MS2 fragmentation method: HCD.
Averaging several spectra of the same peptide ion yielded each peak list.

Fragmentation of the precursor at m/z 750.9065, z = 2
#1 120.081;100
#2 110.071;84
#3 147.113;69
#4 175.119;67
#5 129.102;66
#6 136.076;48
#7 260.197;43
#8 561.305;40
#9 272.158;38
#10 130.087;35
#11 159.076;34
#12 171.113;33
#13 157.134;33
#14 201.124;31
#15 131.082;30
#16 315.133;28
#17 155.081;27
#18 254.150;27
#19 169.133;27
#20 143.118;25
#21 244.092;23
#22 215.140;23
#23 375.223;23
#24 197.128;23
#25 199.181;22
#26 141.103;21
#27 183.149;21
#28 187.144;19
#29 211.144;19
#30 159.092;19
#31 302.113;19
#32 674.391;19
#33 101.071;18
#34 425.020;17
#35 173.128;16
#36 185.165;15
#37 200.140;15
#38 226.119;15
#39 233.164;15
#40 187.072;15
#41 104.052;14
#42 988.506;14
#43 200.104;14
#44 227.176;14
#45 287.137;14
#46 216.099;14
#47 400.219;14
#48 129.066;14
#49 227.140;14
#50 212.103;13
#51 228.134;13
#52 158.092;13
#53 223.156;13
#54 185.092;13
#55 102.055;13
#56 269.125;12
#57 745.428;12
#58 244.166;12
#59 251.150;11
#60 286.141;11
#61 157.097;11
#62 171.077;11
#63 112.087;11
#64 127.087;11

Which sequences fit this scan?
SAIAGIDQALWDIK
P(correct): 99%
Other possibilities: n/a

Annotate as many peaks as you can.
101.071 immonium Q
129.102 y1-H2O
130.087 y1-NH3
131.082 a2
147.113 y1
159.076 b2
159.092 immonium W
244.166 a3
254.150 b3-H2O
260.197 y2
272.158 b3
286.141 internal GID
315.133 internal DQA
375.223 y3
400.219 b5
561.305 y4
674.391 y5
745.428 y6
988.506 y8

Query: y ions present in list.
y1, y2, y3, y4, y5, y6 and y8.

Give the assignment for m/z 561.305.
What appears at m/z 561.305 is y4, namely the last 4 residues (WDIK), charge 1+.

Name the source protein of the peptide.
D-galactonate dehydratase (dgoD, Q6BF17), residues 81 to 94.